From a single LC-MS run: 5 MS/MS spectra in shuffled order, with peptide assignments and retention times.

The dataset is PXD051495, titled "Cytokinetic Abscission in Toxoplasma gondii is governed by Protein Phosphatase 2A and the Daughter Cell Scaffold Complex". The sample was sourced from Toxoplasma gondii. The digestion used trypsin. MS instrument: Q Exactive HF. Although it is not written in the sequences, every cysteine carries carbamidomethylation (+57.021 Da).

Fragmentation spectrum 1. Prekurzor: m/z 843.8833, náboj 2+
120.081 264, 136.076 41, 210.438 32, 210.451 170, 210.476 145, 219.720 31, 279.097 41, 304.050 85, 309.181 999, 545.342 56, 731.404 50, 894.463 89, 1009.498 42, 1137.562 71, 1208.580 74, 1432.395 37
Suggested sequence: YDEAAQDYGEAVSLR
Confidence: secure
Peaks accounted for: [(136.08, "immonium Y"), (279.10, "b2"), (545.34, "y5"), (731.40, "y7"), (894.46, "y8"), (1009.50, "y9"), (1137.56, "y10"), (1208.58, "y11")]
tR = 47.6 min

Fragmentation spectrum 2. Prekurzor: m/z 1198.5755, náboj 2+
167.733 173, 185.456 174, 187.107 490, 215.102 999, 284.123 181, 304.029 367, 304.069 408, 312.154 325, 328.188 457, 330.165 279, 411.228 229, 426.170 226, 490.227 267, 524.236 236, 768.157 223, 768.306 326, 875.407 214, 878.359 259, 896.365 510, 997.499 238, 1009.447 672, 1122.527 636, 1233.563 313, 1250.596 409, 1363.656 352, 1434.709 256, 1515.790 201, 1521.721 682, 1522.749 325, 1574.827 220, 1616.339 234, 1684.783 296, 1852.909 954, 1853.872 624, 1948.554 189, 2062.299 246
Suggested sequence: DVLTDPAYSALQLLQEDDFDK
Confidence: secure
Peaks accounted for: [(187.11, "a2"), (215.10, "b2"), (284.12, "int. DPA"), (312.15, "int. LTD-18"), (328.19, "b3"), (330.17, "int. LTD"), (411.23, "b4-18"), (490.23, "int. PAYSA"), (524.24, "y4"), (768.31, "y6"), (875.41, "b8"), (878.36, "y7-18"), (896.37, "y7"), (1009.45, "y8"), (1122.53, "y9"), (1233.56, "y10-17"), (1250.60, "y10"), (1363.66, "y11"), (1434.71, "y12"), (1521.72, "y13"), (1684.78, "y14"), (1852.91, "y16")]
tR = 114.2 min

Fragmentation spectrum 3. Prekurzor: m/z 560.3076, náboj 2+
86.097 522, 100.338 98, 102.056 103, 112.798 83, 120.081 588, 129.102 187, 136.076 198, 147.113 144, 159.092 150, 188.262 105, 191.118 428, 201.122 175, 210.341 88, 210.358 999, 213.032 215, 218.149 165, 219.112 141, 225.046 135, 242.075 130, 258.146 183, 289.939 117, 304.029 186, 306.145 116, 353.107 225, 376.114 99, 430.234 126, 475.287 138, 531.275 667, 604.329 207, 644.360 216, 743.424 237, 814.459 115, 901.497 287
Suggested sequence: AFSAVIPESAK
Confidence: secure
Peaks accounted for: [(86.10, "immonium L/I"), (102.06, "immonium E"), (120.08, "immonium F"), (129.10, "y1-18"), (147.11, "y1"), (191.12, "a2"), (201.12, "y2-17"), (218.15, "y2"), (219.11, "b2"), (258.15, "int. SAV"), (306.15, "b3"), (531.28, "y5"), (644.36, "y6"), (743.42, "y7"), (814.46, "y8"), (901.50, "y9")]
tR = 39.1 min

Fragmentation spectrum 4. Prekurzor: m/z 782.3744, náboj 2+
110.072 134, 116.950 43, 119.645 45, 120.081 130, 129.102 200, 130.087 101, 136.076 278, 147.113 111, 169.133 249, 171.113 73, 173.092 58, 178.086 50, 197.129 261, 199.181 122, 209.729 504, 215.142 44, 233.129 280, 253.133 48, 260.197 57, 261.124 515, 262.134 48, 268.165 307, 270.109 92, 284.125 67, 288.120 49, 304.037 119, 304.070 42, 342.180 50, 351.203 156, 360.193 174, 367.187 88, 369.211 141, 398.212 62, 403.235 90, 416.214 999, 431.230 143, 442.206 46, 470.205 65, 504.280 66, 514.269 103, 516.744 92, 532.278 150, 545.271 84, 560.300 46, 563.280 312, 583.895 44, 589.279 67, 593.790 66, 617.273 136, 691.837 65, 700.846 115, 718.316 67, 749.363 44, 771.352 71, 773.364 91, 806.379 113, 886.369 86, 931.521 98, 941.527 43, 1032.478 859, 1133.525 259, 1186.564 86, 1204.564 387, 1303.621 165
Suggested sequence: YPVATPEGWFPGDK
Confidence: secure
Peaks accounted for: [(120.08, "immonium F"), (129.10, "y1-18"), (130.09, "y1-17"), (136.08, "immonium Y"), (147.11, "y1"), (169.13, "int. PV-28"), (171.11, "int. VA"), (173.09, "int. AT"), (197.13, "int. PV"), (233.13, "a2"), (261.12, "b2"), (268.17, "int. PVA"), (270.11, "int. PGD"), (284.13, "int. PEG"), (342.18, "b3-18"), (360.19, "b3"), (369.21, "int. PVAT"), (403.24, "a4"), (416.21, "y4"), (431.23, "b4"), (470.21, "int. PEGW"), (504.28, "a5"), (514.27, "b5-18"), (516.74, "y9^2"), (532.28, "b5"), (545.27, "y5-18"), (563.28, "y5"), (617.27, "int. PEGWF"), (691.84, "y13-18^2"), (700.85, "y13^2"), (749.36, "y6"), (773.36, "precursor-18^2"), (806.38, "y7"), (1032.48, "y9"), (1133.53, "y10"), (1186.56, "y11-18"), (1204.56, "y11"), (1303.62, "y12")]
tR = 67.5 min

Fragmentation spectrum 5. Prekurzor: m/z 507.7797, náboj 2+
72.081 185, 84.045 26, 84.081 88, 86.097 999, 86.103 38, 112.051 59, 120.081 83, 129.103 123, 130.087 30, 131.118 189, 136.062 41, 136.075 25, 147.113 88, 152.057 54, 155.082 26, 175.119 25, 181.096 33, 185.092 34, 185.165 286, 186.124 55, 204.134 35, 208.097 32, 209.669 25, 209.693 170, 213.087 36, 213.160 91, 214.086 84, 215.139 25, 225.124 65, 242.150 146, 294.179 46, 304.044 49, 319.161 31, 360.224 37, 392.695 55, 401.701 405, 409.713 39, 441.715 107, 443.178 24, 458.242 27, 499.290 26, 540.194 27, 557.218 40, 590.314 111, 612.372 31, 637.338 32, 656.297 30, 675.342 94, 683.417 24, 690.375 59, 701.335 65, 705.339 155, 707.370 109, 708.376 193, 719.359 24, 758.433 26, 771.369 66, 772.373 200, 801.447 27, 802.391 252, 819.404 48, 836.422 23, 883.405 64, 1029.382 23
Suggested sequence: VLPDTENVK
Confidence: probable
Peaks accounted for: [(72.08, "immonium V"), (84.05, "immonium E-18"), (84.08, "immonium K-17"), (86.10, "immonium L/I"), (129.10, "y1-18"), (130.09, "y1-17"), (147.11, "y1"), (185.09, "int. PD-28"), (185.17, "a2"), (213.09, "int. PD"), (213.16, "b2"), (360.22, "y3"), (392.70, "y7-18^2"), (401.70, "y7^2"), (443.18, "int. PDTE"), (458.24, "y8^2"), (557.22, "int. PDTEN"), (590.31, "y5"), (705.34, "y6"), (802.39, "y7")]
tR = 18.9 min